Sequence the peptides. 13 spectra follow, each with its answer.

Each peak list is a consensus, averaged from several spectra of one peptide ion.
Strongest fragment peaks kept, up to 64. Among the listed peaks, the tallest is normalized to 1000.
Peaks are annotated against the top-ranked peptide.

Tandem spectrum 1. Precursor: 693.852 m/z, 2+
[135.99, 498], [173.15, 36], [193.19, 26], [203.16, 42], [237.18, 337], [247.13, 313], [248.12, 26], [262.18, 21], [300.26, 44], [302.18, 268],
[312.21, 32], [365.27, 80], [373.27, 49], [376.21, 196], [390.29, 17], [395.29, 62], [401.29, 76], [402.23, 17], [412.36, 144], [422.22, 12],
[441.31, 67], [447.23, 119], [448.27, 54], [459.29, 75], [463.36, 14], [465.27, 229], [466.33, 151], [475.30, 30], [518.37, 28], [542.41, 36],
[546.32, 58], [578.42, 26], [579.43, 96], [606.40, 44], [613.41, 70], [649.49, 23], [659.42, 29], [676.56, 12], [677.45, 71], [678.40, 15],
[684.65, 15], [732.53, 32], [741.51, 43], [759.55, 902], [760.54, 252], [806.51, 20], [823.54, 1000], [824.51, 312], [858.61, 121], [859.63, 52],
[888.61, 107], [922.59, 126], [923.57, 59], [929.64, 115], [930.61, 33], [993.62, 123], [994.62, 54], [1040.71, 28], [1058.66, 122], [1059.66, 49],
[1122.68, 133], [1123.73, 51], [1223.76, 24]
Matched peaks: 237.18: a2, 247.13: b2-H2O, 365.27: y3, 376.21: b3-H2O, 412.36: y7^2+, 447.23: b4-H2O, 465.27: b4, 466.33: y4, 546.32: b5-H2O, 579.43: y5, 806.51: y7-NH3, 823.54: y7, 824.51: y7 isotope, 922.59: y8, 923.57: y8 isotope, 993.62: y9, 1122.68: y10, 1123.73: y10 isotope, 1223.76: y11
Match: YTEAVPM[+15.9949]LTFAK
Assignment confidence: 99%
Bond coverage: 8 of 11

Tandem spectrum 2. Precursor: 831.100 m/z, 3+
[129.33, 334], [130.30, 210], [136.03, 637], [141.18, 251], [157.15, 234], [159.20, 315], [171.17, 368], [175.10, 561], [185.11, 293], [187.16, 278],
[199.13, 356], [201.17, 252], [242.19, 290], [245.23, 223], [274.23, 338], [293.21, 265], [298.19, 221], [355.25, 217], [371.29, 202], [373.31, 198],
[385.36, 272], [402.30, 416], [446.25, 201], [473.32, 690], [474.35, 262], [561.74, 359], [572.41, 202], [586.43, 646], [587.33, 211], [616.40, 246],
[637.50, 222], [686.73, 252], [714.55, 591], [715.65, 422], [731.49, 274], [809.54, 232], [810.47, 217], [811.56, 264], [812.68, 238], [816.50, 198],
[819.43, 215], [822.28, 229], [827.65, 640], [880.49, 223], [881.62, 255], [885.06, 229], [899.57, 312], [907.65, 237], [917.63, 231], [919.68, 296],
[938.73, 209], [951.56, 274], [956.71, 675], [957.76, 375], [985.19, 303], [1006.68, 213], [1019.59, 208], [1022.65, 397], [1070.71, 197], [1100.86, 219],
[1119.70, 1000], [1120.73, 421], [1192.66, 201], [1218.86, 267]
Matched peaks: 136.03: Y immonium, 157.15: y1-H2O, 171.17: a2, 175.10: y1, 199.13: b2, 274.23: y2, 402.30: y3, 473.32: y4, 474.35: y4 isotope, 586.43: y5, 637.50: b13^2+, 714.55: y6, 731.49: y13^2+, 809.54: y7-H2O, 827.65: y7, 880.49: b17-H2O^2+, 917.63: y17^2+ or b9, 956.71: y8, 957.76: y8 isotope, 1119.70: y9, 1120.73: y9 isotope, 1218.86: y10
Match: VVLC[+57.0215]DATASLGDAVYELQLAQVR
Assignment confidence: 99%
Bond coverage: 12 of 22

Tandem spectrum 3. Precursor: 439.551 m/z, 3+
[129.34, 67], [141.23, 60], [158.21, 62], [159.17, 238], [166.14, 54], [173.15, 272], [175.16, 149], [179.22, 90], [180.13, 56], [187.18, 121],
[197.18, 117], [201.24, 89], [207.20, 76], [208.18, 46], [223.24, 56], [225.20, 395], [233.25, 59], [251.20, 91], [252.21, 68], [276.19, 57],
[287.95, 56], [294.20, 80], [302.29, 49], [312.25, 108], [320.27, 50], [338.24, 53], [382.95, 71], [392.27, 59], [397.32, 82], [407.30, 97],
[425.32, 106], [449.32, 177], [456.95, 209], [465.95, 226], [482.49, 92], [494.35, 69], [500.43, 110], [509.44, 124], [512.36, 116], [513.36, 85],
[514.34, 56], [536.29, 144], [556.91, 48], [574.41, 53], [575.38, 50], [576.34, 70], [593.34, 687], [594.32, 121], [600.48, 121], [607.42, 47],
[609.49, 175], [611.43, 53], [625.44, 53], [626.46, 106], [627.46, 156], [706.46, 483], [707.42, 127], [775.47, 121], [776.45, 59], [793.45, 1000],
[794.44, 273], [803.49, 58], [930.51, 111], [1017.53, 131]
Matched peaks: 158.21: y1-NH3, 159.17: a2, 175.16: y1, 187.18: b2, 225.20: y4^2+, 392.27: y3, 397.32: y8^2+, 449.32: y4, 456.95: y9-H2O^2+, 465.95: y9^2+, 500.43: y10-H2O^2+, 509.44: y10^2+, 536.29: y5, 556.91: y11-H2O^2+, 576.34: y6-NH3, 593.34: y6, 594.32: y6 isotope, 600.48: y12-H2O^2+, 609.49: y12^2+, 611.43: b6, 706.46: y7, 707.42: y7 isotope, 775.47: y8-H2O, 793.45: y8, 794.44: y8 isotope, 930.51: y9, 1017.53: y10
Match: VSLSHSLGSGGC[+57.0215]R
Assignment confidence: 99%
Bond coverage: 11 of 12

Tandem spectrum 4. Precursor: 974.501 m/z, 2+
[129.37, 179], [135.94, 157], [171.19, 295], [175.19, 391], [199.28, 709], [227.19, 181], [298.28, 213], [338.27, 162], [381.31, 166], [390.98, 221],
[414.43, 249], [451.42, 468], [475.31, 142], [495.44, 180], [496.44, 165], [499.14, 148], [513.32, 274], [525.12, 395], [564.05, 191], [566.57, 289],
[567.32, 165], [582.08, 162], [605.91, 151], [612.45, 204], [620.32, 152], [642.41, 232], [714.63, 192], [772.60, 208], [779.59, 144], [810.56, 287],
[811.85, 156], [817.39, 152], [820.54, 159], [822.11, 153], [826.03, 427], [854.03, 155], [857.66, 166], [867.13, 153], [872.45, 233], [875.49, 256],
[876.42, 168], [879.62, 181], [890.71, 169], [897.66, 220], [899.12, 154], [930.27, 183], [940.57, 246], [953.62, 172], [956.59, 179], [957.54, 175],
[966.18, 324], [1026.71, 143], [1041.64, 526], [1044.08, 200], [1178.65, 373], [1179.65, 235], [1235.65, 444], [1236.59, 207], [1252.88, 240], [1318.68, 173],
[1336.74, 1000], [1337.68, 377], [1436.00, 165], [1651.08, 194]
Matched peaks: 171.19: a2, 175.19: y1, 199.28: b2, 298.28: b3, 338.27: y2, 381.31: b4-H2O, 451.42: y3, 495.44: b5-H2O, 513.32: b5, 612.45: b6, 826.03: y14^2+, 875.49: y15^2+, 879.62: a9, 940.57: y7, 1041.64: y8, 1178.65: y9, 1179.65: y9 isotope, 1235.65: y10, 1236.59: y10 isotope, 1318.68: y11-H2O, 1336.74: y11, 1337.68: y11 isotope
Match: VVVTNVTGHTC[+57.0215]TIDIYR
Assignment confidence: 99%
Bond coverage: 11 of 16

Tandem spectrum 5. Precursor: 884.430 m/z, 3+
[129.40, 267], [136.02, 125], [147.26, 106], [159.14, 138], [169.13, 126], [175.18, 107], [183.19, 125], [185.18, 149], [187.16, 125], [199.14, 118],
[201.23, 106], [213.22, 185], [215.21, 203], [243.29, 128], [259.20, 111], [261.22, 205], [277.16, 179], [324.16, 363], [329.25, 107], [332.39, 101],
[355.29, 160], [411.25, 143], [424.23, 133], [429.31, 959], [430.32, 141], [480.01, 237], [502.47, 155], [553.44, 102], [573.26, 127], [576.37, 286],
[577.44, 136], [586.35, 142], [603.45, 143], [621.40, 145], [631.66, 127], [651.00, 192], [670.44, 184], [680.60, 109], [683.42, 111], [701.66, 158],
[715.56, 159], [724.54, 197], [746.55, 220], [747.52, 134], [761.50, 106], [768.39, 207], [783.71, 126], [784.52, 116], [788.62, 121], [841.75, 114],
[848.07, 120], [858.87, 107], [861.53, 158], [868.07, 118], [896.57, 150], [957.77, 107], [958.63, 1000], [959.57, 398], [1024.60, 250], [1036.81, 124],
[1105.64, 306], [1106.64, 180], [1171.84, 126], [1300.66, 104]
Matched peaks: 147.26: y1, 159.14: W immonium, 187.16: y2-NH3, 215.21: y5^2+, 261.22: y3, 324.16: b2, 332.39: y4, 429.31: y5, 430.32: y5 isotope, 480.01: y10^2+, 553.44: y11^2+, 576.37: y6, 577.44: y6 isotope, 586.35: b9^2+, 621.40: b5, 651.00: b10^2+, 715.56: b11-H2O^2+, 724.54: b11^2+, 746.55: y8, 747.52: y8 isotope, 768.39: b6, 861.53: y9, 958.63: y10, 959.57: y10 isotope, 1024.60: b8, 1105.64: y11, 1106.64: y11 isotope, 1300.66: b10
Match: WHPSIFQQFEM[+15.9949]VFPDGLFPAGGK
Assignment confidence: 99%
Bond coverage: 16 of 22

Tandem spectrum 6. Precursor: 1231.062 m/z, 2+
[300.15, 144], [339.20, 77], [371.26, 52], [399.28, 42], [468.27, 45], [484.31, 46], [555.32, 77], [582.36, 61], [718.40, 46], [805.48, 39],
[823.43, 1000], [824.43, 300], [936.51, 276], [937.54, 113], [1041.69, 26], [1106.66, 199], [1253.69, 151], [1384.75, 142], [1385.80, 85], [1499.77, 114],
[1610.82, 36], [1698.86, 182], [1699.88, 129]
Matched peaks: 823.43: y7, 824.43: y7 isotope, 936.51: y8, 937.54: y8 isotope, 1106.66: y10, 1253.69: y11, 1384.75: y12, 1385.80: y12 isotope, 1499.77: y13, 1698.86: y15, 1699.88: y15 isotope
Match: YPMANSVAQDMFGIIPGDTDYR
Assignment confidence: 90%
Bond coverage: 7 of 21

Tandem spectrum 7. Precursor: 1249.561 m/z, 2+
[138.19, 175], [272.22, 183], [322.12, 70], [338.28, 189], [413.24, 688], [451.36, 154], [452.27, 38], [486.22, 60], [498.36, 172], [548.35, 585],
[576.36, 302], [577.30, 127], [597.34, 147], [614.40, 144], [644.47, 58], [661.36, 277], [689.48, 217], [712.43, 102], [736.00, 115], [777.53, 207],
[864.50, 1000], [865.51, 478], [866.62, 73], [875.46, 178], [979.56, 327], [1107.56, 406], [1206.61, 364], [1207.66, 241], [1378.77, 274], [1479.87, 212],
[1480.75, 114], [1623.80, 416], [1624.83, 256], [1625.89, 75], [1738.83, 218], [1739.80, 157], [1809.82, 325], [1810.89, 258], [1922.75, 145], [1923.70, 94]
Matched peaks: 338.28: y2, 451.36: y3, 452.27: y3 isotope, 548.35: a4, 576.36: b4, 577.30: b4 isotope, 597.34: y4-NH3, 614.40: y4, 661.36: y11^2+ or a5, 689.48: b5, 777.53: y5, 864.50: y6, 865.51: y6 isotope, 875.46: b7, 979.56: y7, 1107.56: y9, 1206.61: y10, 1207.66: y10 isotope, 1378.77: y12, 1479.87: y13, 1480.75: y13 isotope, 1623.80: y15, 1624.83: y15 isotope, 1738.83: y16, 1739.80: y16 isotope, 1809.82: y17, 1810.89: y17 isotope
Match: YPEWIADGSTGDVGAN[+0.9840]SYYLYR
Assignment confidence: 99%
Bond coverage: 14 of 21

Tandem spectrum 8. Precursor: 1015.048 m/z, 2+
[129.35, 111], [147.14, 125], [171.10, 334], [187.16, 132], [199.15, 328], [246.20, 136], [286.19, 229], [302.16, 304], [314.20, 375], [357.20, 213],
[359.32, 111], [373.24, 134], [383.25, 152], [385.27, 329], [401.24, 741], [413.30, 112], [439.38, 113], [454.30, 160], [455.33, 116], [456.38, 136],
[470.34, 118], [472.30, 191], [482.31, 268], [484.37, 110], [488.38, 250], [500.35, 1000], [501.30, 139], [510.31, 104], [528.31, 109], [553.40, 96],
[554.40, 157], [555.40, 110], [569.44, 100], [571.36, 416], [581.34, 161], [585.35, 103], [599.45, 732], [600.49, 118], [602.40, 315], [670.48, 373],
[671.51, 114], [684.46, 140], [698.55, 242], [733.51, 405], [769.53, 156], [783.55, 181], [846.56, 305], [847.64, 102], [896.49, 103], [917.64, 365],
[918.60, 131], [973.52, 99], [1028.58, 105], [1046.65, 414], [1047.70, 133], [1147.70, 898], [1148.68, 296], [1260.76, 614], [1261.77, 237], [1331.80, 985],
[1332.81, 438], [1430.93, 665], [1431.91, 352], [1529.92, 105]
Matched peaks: 147.14: y1, 171.10: a2, 199.15: b2, 246.20: y2, 286.19: a3, 314.20: b3, 357.20: a4, 359.32: y3, 385.27: b4, 470.34: y4-H2O, 472.30: a5, 482.31: b5-H2O, 488.38: y4, 500.35: b5, 501.30: b5 isotope, 571.36: a6, 581.34: b6-H2O, 585.35: y5-NH3, 599.45: b6, 600.49: b6 isotope, 602.40: y5, 670.48: a7, 698.55: b7, 733.51: y6, 769.53: b8, 846.56: y7, 847.64: y7 isotope, 917.64: y8, 918.60: y8 isotope, 1028.58: y9-H2O, 1046.65: y9, 1047.70: y9 isotope, 1147.70: y10, 1148.68: y10 isotope, 1260.76: y11, 1261.77: y11 isotope, 1331.80: y12, 1332.81: y12 isotope, 1430.93: y13, 1431.91: y13 isotope, 1529.92: y14
Match: VVDADVVALTEALMNELVK
Assignment confidence: 99%
Bond coverage: 17 of 18

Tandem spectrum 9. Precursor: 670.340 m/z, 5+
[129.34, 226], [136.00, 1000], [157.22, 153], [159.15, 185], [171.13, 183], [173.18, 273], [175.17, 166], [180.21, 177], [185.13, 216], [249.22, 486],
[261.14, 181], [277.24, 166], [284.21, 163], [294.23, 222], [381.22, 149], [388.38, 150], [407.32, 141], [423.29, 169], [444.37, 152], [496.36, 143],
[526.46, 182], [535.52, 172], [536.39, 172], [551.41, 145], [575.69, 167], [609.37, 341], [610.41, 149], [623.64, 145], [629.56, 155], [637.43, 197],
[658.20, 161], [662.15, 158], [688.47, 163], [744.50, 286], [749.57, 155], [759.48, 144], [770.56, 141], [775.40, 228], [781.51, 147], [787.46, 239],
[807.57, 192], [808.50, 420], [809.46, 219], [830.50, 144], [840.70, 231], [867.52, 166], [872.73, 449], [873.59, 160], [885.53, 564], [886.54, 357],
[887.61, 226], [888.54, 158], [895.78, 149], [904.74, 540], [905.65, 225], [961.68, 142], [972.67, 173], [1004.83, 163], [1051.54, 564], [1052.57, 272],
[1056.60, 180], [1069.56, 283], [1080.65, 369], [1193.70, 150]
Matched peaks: 136.00: Y immonium, 249.22: a2, 277.24: b2, 294.23: y2, 407.32: y3, 535.52: b10^2+, 536.39: y4, 629.56: y12^2+, 637.43: y5, 770.56: b7, 808.50: y7, 809.46: y7 isotope, 840.70: y16^2+, 885.53: b8 or b18^2+, 904.74: y18^2+, 1004.83: y20^2+, 1051.54: b10-H2O, 1052.57: b10-H2O isotope, 1069.56: b10
Match: YLLDHGADPSVATSLGATALHHAAGIGNTELM[+15.9949]K
Assignment confidence: 90%
Bond coverage: 12 of 32

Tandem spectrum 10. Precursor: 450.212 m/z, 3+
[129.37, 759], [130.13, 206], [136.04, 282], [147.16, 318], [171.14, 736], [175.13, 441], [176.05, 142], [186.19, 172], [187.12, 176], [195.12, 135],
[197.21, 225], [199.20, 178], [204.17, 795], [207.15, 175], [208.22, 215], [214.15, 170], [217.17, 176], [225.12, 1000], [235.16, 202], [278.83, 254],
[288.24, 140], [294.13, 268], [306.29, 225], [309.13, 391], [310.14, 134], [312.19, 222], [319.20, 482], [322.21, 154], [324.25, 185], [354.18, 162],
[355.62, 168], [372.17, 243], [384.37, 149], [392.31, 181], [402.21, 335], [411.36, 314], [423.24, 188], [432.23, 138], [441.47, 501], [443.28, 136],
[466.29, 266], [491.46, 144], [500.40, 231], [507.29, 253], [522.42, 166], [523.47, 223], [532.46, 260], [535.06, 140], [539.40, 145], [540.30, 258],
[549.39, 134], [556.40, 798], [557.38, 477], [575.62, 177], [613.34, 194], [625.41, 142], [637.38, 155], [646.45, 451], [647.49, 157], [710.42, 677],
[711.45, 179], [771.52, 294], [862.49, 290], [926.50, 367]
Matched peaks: 147.16: y1, 171.14: a2, 186.19: y2-H2O, 187.12: y2-NH3, 199.20: b2, 204.17: y2, 319.20: y3, 423.24: b4, 466.29: y4, 532.46: y9^2+, 613.34: y5, 625.41: y11^2+, 710.42: y6, 711.45: y6 isotope, 926.50: y8
Match: VVSHSEPFM[+15.9949]N[+0.9840]GK
Assignment confidence: 99%
Bond coverage: 10 of 11

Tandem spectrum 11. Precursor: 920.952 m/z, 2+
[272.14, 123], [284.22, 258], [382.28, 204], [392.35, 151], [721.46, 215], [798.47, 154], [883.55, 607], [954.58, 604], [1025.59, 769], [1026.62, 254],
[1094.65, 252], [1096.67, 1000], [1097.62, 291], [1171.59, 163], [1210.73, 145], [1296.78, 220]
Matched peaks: 392.35: y3-NH3, 798.47: b7-H2O, 883.55: y9, 954.58: y10, 1025.59: y11, 1026.62: y11 isotope, 1096.67: y12, 1097.62: y12 isotope, 1296.78: y14
Match: YFFSSLAAASAAASSPHR
Assignment confidence: 90%
Bond coverage: 5 of 17

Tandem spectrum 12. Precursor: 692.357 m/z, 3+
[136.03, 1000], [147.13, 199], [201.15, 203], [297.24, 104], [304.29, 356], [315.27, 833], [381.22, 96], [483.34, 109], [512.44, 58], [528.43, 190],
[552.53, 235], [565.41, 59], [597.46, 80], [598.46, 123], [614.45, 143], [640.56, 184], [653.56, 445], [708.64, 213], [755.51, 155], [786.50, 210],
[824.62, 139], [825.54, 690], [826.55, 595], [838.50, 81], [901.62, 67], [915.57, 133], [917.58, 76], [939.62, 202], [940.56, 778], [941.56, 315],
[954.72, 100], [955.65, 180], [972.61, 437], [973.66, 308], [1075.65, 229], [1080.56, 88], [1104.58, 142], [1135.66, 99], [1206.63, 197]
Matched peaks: 136.03: Y immonium, 147.13: y1, 201.15: y2-NH3, 297.24: y3-H2O, 315.27: y3, 552.53: b10^2+, 598.46: a6, 640.56: y6, 825.54: y8, 901.62: y17-H2O^2+, 940.56: b9, 941.56: b9 isotope, 972.61: y9, 973.66: y9 isotope, 1075.65: a10, 1135.66: y10
Match: VRGLEAAENYFANLPDPAK
Assignment confidence: 90%
Bond coverage: 6 of 18

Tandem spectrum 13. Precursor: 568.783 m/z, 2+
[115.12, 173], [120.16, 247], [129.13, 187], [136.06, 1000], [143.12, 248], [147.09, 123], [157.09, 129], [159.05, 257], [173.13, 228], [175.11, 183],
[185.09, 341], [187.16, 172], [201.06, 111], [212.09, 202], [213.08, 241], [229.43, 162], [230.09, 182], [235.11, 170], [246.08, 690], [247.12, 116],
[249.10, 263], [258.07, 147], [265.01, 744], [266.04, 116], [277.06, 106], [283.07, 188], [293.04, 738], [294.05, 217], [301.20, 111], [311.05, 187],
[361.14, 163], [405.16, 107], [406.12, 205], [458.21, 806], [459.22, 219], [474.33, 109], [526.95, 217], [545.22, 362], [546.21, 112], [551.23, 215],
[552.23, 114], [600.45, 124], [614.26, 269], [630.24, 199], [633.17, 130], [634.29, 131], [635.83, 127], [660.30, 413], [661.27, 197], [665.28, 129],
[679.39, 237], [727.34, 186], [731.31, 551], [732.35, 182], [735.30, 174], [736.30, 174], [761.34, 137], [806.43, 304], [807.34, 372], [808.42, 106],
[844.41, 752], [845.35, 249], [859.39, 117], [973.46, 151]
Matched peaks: 157.09: y1-H2O, 175.11: y1, 246.08: y2, 265.01: a2, 293.04: b2, 361.14: y3, 406.12: b3, 474.33: y4, 545.22: y5, 546.21: y5 isotope, 660.30: y6, 661.27: y6 isotope, 731.31: y7, 732.35: y7 isotope, 844.41: y8, 845.35: y8 isotope, 973.46: y9
Match: YELADAIDAR
Assignment confidence: 99%
Bond coverage: 9 of 9

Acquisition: The biological source of the sample is Zea mays. The peptide ions were fragmented by HCD. The fragment scans are low resolution (about ±0.5 m/z).